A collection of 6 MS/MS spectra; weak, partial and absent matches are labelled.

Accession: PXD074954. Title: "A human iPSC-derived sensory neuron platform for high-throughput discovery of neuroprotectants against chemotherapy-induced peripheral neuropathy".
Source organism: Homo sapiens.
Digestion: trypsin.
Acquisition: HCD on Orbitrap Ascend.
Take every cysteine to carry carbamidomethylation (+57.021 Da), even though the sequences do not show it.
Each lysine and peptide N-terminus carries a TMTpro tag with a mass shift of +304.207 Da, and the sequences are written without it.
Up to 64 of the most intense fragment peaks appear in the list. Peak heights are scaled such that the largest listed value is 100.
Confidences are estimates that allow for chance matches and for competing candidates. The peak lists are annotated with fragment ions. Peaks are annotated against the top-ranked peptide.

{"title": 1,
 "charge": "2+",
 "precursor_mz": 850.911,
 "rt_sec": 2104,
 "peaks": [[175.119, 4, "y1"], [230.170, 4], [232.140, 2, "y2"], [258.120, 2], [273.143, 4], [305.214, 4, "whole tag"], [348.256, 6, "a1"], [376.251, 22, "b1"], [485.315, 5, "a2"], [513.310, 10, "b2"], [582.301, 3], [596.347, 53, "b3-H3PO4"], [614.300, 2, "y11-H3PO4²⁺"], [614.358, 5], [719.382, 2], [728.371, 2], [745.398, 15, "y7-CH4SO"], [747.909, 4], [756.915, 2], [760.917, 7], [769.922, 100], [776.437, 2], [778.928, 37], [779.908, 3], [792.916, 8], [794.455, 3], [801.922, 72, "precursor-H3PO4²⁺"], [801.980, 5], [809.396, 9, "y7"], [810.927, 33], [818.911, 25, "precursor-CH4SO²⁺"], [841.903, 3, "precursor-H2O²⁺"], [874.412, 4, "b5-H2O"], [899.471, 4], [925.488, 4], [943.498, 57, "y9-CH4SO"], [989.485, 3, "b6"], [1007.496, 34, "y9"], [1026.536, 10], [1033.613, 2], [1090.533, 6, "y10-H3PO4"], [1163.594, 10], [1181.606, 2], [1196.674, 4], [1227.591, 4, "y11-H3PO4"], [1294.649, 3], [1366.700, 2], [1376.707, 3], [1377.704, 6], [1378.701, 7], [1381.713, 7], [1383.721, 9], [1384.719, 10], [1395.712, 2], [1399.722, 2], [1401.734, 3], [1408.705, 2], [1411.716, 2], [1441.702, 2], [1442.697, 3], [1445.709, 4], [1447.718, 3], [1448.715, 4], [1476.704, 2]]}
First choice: AHT[Phospho]PTPGIYM[Oxidation]GR (prob. 95%); else AHT[Phospho]PTP[Oxidation]GIYMGR (prob. 5%)
Too few site-determining ions to place the modification firmly.

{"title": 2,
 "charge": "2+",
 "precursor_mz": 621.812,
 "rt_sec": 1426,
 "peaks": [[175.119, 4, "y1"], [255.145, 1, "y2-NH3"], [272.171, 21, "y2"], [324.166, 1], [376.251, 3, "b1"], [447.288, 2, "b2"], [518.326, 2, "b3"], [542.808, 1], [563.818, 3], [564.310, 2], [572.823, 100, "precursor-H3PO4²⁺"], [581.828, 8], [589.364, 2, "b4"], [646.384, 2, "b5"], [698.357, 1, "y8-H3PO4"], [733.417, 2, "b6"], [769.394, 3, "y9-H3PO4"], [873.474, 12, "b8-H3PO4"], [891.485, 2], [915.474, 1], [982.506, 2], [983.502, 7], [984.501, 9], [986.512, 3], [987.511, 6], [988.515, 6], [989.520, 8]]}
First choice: AAAAGSAS[Phospho]PR (prob. 99%)

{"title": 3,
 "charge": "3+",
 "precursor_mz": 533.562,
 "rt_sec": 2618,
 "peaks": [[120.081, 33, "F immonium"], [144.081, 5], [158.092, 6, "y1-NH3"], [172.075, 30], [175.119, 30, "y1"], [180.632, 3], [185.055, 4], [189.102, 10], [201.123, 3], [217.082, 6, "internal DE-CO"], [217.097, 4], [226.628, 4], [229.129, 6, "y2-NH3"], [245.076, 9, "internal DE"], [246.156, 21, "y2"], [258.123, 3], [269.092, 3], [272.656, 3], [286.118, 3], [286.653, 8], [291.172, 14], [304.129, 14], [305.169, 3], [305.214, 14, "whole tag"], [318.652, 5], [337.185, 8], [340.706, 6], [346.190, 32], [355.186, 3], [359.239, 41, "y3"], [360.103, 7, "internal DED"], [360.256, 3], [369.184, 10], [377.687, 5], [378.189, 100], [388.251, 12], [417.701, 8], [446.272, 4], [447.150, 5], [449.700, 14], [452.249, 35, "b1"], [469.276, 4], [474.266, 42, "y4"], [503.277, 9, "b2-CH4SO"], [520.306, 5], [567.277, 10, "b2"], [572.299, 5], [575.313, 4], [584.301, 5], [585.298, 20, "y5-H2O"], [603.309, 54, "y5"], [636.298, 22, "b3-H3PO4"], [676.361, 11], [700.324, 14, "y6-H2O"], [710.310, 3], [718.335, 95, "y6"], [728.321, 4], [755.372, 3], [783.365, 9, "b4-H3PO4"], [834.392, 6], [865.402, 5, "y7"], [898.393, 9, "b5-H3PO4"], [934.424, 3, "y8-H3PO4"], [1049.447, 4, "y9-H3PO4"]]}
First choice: M[Oxidation]DS[Phospho]FDEDLAR (prob. 99%)

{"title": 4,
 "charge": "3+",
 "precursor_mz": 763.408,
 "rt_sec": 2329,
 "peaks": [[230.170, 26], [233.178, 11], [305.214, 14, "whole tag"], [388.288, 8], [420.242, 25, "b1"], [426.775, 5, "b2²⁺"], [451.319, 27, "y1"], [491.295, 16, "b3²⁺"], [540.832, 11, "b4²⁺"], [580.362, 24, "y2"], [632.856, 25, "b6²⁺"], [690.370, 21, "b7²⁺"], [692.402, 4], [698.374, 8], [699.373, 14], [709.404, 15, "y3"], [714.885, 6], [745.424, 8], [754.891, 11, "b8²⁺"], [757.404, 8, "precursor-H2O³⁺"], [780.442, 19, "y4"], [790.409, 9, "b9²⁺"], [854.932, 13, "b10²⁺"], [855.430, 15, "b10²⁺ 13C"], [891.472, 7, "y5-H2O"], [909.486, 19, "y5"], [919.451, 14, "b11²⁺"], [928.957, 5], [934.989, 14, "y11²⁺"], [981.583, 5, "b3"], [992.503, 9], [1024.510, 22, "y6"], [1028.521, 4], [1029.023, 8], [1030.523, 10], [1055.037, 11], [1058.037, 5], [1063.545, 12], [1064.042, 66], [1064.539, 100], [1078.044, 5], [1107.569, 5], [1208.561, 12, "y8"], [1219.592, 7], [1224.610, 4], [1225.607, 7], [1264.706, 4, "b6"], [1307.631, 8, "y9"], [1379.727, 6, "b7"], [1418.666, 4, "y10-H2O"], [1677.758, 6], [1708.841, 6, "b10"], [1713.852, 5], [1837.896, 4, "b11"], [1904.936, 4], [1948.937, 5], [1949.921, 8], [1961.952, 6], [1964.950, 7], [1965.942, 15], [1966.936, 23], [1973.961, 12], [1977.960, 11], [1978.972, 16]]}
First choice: DKEVS[Dehydrated]DDEAEEK (prob. 85%); else DKEVSD[Dehydrated]DEAEEK (prob. 5%)
Too few site-determining ions to place the modification firmly.

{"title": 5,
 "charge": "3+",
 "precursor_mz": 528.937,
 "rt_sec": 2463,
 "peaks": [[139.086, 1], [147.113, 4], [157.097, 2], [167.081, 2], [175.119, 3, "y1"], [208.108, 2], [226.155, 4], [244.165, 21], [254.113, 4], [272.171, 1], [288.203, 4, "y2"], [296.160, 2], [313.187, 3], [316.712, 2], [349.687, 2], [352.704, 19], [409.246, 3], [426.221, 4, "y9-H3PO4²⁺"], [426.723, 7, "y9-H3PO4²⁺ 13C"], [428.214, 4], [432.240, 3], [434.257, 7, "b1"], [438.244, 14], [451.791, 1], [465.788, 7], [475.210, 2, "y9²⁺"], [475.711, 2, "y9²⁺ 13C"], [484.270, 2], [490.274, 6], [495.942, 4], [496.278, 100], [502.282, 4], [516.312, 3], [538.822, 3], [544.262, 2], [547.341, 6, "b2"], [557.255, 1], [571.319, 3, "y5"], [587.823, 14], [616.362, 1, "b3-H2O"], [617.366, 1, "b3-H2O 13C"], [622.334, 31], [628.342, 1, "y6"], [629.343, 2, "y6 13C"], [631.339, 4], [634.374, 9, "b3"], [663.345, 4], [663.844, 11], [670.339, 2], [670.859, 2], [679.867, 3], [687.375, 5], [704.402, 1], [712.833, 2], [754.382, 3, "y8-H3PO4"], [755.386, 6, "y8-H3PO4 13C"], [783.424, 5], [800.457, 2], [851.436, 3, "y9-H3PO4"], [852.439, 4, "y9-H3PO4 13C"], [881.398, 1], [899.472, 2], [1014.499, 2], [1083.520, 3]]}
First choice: EISPGS[Phospho]GPGEIR picked at isotope +2 (prob. 80%)

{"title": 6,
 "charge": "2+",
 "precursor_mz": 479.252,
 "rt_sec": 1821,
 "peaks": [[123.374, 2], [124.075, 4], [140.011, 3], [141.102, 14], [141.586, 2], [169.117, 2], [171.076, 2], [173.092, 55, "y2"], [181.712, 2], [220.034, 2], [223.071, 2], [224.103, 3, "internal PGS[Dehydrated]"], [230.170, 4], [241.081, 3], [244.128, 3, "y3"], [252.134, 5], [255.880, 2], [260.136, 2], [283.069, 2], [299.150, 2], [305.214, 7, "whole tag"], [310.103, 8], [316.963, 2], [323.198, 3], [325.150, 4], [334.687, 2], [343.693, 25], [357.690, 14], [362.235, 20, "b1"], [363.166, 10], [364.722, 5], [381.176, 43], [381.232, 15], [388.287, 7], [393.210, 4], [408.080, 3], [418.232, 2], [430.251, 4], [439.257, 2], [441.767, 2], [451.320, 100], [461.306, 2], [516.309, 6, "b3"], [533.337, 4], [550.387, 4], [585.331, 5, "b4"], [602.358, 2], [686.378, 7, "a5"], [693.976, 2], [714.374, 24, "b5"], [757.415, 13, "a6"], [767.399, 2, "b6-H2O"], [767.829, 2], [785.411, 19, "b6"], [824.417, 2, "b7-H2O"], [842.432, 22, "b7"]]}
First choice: GPGS[Dehydrated]EAGP (prob. 85%)